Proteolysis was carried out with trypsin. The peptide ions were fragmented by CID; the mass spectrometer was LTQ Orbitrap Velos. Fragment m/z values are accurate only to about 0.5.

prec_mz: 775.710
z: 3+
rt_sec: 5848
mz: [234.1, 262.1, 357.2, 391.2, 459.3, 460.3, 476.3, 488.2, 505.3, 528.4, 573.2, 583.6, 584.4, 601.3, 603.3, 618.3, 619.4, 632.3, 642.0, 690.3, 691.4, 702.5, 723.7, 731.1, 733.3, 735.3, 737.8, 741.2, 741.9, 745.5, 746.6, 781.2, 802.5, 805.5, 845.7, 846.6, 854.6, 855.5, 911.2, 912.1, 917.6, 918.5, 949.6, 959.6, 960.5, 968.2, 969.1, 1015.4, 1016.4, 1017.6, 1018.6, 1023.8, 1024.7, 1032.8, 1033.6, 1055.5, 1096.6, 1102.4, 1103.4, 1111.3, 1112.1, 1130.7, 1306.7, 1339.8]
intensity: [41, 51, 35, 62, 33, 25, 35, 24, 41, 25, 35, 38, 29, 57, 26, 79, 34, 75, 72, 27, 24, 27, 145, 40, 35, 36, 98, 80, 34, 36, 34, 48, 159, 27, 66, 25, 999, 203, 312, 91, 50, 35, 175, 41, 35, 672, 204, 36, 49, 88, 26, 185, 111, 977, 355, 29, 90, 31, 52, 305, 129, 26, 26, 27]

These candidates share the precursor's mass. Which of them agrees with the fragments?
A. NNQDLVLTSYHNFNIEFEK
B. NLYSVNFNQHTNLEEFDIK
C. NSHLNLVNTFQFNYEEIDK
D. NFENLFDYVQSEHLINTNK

Choice D, NFENLFDYVQSEHLINTNK.

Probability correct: 99%
Matched peaks:
  476.3 y4
  702.5 y6 +LI
  1055.5 y9 +SEH
  528.4 y9++
  642.0 y11++ +VQ
  723.7 y12++ +Y
  781.2 y13++ +D
  854.6 y14++ +F
  911.2 y15++ +L
  968.2 y16++ +N
  1032.8 y17++ +E
  737.8 y18+++ +F
  262.1 b2 +NF
  391.2 b3 +E
  505.3 b4 +N
  618.3 b5 +L
  459.3 y4-NH3
  488.2 b4-NH3
  601.3 b5-NH3
  234.1 a2
  619.4 b5 M+1